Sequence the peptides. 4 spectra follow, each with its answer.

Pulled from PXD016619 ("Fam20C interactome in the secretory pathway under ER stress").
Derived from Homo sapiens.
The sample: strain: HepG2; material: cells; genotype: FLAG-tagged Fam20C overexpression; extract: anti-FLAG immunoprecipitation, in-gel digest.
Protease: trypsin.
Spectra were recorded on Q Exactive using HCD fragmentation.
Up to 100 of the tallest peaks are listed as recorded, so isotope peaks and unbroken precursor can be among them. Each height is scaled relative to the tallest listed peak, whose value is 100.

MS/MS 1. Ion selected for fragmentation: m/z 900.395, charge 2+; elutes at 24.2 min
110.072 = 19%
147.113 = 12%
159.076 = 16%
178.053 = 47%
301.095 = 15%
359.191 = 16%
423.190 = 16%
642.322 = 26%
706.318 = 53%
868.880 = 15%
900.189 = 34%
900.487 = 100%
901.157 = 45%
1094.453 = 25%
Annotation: 147.113 is y1 +K | 423.190 is y3 +M[Oxidation]E | 706.318 is y5 +PW | 159.076 is b2 +GT | 1094.453 is b10 | 359.191 is y3-CH4SO | 642.322 is y5-CH4SO | 301.095 is b3-H2O | 110.072 is imm(H)
Best match: GTC[Carbamidomethyl]EQGPHQVPWM[Oxidation]EK (confidence 90%)
Elemental formula: C76H114N22O25S2; Intensity explained: 45%

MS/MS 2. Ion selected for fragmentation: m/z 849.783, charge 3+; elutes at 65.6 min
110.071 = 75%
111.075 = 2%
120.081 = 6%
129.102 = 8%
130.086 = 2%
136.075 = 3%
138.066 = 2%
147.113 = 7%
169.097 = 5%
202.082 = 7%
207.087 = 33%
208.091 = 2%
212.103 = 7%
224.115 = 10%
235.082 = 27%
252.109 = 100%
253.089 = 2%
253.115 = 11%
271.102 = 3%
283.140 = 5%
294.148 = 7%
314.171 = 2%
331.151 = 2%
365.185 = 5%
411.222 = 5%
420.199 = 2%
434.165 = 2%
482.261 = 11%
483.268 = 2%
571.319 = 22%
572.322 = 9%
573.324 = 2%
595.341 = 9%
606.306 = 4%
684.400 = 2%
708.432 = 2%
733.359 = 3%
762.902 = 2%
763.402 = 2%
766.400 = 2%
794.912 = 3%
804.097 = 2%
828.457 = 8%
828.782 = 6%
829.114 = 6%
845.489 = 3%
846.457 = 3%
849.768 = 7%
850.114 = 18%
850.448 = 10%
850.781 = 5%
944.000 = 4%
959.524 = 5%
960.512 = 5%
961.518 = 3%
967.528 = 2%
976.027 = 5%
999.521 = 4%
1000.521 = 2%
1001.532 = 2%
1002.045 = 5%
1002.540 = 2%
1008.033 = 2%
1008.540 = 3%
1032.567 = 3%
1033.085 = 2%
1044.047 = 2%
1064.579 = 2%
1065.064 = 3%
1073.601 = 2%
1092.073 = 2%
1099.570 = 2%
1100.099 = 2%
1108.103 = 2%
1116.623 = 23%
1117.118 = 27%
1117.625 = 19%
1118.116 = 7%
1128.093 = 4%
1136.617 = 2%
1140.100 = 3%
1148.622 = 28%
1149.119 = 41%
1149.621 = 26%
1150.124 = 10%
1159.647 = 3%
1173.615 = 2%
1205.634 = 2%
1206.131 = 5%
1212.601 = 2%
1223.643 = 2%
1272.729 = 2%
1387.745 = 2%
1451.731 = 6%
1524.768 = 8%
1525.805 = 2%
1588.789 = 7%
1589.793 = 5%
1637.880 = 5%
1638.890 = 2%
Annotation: 147.113 is y1 +K | 294.148 is y2 +M[Oxidation] | 365.185 is y3 +A | 1136.617 is y10 | 1223.643 is y11 +S | 1451.731 is y13 +DL | 1588.789 is y14 +H | 794.912 is y14++ | 1008.033 is y18++ | 1064.579 is y19++ +I | 1100.099 is y20++ +A | 1148.622 is y21++ +P | 1205.634 is y22++ +N | 804.097 is y22+++ | 252.109 is b2 +HN | 420.199 is b4 +PA | 733.359 is b7 +IEA | 846.457 is b8 +L | 959.524 is b9 +L | 606.306 is b11++ +HD | 1092.073 is b20++ | 129.102 is y1-H2O | 130.086 is y1-NH3 | 1032.567 is y9-NH3 | 1159.647 is y11-CH4SO | 1272.729 is y12-CH4SO | 1387.745 is y13-CH4SO | 976.027 is y18-CH4SO++ | 999.521 is y18-NH3++ | 1116.623 is y21-CH4SO++ | 1140.100 is y21-NH3++ | 235.082 is b2-NH3 | 331.151 is b3-H2O | 224.115 is a2 | 169.097 is internal PA | 212.103 is internal NP | 283.140 is internal NPA | 314.171 is internal AIE | 411.222 is internal PAIE | 482.261 is internal PAIEA | 595.341 is internal PAIEAL | 110.071 is imm(H) | 111.075 is imm(H) iso1 | 253.115 is b2 iso1 | 483.268 is internal PAIEA iso1 | 1008.540 is y18++ iso1 | 1117.118 is y21-CH4SO++ iso1 | 1117.625 is y21-CH4SO++ iso2 | 1149.119 is y21++ iso1 | 1149.621 is y21++ iso2 | 1150.124 is y21++ iso3 | 1206.131 is y22++ iso1 | 1589.793 is y14 iso1
Best match: HNPAIEALLHDLSSQRITSVAM[Oxidation]K (confidence 99%)
Elemental formula: C109H183N33O35S; Intensity explained: 70%

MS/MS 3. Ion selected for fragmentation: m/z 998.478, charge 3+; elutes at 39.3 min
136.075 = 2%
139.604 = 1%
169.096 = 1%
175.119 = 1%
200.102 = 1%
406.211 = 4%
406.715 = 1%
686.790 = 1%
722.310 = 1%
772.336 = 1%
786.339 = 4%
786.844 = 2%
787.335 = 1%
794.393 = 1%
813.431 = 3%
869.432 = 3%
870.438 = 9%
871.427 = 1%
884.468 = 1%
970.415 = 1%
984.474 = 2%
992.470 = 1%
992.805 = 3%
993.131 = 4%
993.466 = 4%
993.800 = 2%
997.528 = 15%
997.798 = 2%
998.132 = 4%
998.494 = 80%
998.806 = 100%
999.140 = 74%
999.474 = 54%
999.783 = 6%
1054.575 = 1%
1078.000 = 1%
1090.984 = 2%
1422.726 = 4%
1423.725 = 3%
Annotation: 175.119 is y1 +R | 813.431 is y7 | 884.468 is y8 +A | 1054.575 is y10 +VA | 1422.726 is y14 | 406.211 is b8++ | 686.790 is b13++ | 722.310 is b14++ +A | 786.339 is b15++ +Q | 970.415 is b19++ | 1090.984 is b22++ +VAA | 794.393 is b8-NH3 | 992.470 is parent-H2O+++ | 992.805 is parent-NH3+++ | 169.096 is internal PA | 200.102 is internal AQ | 406.715 is b8++ iso1 | 786.844 is b15++ iso1 | 993.131 is parent-NH3+++ iso1 | 993.466 is parent-NH3+++ iso2 | 993.800 is parent-NH3+++ iso3 | 1423.725 is y14 iso1
Best match: RGARPSGEPGC[Carbamidomethyl]SC[Carbamidomethyl]AQPAAEVAAPGWAQVR (confidence 90%)
Elemental formula: C124H197N43O40S2; Intensity explained: 11%

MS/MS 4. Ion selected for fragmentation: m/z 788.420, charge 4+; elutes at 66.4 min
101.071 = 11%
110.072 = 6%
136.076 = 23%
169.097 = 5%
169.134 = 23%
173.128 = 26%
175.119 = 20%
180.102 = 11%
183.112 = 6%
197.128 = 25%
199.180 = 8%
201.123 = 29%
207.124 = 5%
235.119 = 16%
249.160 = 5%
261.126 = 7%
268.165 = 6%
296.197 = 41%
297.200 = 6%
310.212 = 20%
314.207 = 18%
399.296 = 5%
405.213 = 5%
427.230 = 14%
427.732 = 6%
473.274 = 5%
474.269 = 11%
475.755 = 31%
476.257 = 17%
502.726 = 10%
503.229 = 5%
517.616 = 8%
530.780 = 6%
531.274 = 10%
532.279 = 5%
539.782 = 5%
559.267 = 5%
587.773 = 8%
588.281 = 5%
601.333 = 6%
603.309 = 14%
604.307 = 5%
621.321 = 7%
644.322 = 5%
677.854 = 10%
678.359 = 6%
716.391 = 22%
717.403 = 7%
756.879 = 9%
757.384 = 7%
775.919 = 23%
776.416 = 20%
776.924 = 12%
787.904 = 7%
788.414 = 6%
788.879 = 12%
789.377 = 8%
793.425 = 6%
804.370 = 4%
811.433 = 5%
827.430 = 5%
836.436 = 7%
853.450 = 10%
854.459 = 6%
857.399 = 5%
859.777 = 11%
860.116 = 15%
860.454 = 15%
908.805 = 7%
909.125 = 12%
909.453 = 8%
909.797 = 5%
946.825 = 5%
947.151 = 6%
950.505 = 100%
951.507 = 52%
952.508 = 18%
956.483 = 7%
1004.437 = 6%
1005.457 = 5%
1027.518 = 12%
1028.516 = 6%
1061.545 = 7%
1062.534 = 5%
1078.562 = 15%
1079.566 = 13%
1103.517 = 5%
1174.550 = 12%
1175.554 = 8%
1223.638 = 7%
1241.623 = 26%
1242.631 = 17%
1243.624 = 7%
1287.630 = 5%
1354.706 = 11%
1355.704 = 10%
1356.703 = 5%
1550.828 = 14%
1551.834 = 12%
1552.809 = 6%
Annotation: 175.119 is y1 +R | 474.269 is y4 +ALD | 603.309 is y5 +E | 716.391 is y6 +L | 853.450 is y7 +H | 427.230 is y7++ | 950.505 is y8 +P | 475.755 is y8++ | 1078.562 is y9 +Q | 539.782 is y9++ | 1241.623 is y10 +Y | 621.321 is y10++ | 1354.706 is y11 +L | 677.854 is y11++ | 1550.828 is y13 +PV | 775.919 is y13++ | 517.616 is y13+++ | 811.433 is y14++ +A | 859.777 is y23+++ | 908.805 is y24+++ +M[Oxidation] | 201.123 is b2 +LS | 314.207 is b3 +L | 1061.545 is y9-NH3 | 530.780 is y9-H2O++ | 531.274 is y9-NH3++ | 183.112 is b2-H2O | 296.197 is b3-H2O | 756.879 is b14-NH3++ | 173.128 is a2 | 788.414 is parent++++ | 169.097 is internal AP | 169.134 is internal PV-CO | 197.128 is internal PV | 207.124 is internal PH-CO | 235.119 is internal PH | 261.126 is internal LM[Oxidation] | 268.165 is internal VAP | 310.212 is internal PVL | 405.213 is internal LYQ | 473.274 is internal PVLY | 476.257 is internal QPHL | 601.333 is internal PVLYQ | 101.071 is imm(Q) | 110.072 is imm(H) | 136.076 is imm(Y) | 297.200 is b3-H2O iso1 | 427.732 is y7++ iso1 | 604.307 is y5 iso1 | 678.359 is y11++ iso1 | 757.384 is b14-NH3++ iso1 | 776.416 is y13++ iso1 | 776.924 is y13++ iso2 | 854.459 is y7 iso1 | 860.116 is y23+++ iso1 | 860.454 is y23+++ iso2 | 951.507 is y8 iso1 | 952.508 is y8 iso2 | 1079.566 is y9 iso1 | 1242.631 is y10 iso1 | 1243.624 is y10 iso2 | 1355.704 is y11 iso1 | 1356.703 is y11 iso2 | 1551.834 is y13 iso1
Best match: LSLLM[Oxidation]AESLRGDQVAPVLYQPHLEALDR (confidence 99%)
Elemental formula: C139H228N38O43S; Intensity explained: 79%